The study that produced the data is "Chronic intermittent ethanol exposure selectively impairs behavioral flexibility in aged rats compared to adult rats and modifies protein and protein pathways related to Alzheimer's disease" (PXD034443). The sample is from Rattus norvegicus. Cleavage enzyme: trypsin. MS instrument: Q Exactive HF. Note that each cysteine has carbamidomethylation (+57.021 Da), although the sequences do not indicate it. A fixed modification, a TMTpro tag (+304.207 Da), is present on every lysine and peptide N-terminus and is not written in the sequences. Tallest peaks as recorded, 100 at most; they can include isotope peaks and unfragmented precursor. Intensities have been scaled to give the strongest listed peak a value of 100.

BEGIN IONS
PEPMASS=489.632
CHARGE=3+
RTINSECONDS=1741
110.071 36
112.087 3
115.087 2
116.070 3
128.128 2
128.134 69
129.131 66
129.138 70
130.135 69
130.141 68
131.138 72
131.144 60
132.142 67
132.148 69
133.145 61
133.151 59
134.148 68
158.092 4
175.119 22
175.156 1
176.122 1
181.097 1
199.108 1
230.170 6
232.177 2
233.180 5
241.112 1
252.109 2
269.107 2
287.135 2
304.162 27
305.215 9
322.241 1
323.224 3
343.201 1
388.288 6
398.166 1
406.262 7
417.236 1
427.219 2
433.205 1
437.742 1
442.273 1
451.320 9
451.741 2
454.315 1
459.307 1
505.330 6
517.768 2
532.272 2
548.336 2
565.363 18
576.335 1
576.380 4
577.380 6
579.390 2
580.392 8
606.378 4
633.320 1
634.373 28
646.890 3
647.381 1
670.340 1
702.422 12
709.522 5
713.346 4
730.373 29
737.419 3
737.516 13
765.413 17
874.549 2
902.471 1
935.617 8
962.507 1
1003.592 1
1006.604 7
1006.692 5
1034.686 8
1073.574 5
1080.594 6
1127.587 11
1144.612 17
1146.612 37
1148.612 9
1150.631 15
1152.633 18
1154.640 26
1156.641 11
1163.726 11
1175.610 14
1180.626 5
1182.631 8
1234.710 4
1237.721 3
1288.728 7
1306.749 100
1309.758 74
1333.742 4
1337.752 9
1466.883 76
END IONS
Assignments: {"112.087": "imm R-NH3", "128.128": "tag reporter", "128.134": "tag reporter", "129.131": "tag reporter", "129.138": "tag reporter", "130.135": "tag reporter", "130.141": "tag reporter", "131.138": "tag reporter", "131.144": "tag reporter", "132.142": "tag reporter", "132.148": "tag reporter", "133.145": "tag reporter", "133.151": "tag reporter", "134.148": "tag reporter", "158.092": "y1-NH3", "175.119": "y1", "176.122": "y1 isotope", "287.135": "y2-NH3", "304.162": "y2", "305.215": "whole tag", "433.205": "y3", "459.307": "b3-H2O++", "532.272": "y4", "633.320": "y5", "646.890": "b6++", "709.522": "a1", "713.346": "y6-NH3", "730.373": "y6", "737.516": "b1", "935.617": "b3", "1006.692": "a4", "1034.686": "b4", "1163.726": "b5", "1466.883": "precursor"}
Proposed peptide: KPTVEER [almost certain]
Calculated mass: 1465.8750 Da
Intensity explained: 63%
Backbone bonds with an ion: 6 of 6
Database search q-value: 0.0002
Neutral mass: 1465.874 Da
Residues the ladder does not order: none